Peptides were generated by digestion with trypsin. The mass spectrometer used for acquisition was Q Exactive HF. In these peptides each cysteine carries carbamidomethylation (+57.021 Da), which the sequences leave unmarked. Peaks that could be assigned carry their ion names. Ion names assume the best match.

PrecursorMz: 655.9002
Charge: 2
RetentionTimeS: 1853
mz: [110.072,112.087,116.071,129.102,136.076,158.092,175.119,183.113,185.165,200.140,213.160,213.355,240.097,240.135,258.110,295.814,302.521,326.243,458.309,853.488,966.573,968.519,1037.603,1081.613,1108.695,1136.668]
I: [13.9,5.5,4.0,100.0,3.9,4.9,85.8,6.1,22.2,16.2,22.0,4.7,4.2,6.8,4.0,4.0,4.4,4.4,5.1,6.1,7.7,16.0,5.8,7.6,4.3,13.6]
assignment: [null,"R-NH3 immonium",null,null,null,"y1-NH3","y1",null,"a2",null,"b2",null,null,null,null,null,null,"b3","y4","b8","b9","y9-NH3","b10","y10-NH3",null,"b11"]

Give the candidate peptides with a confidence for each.
VLIANRGEIAVR - confident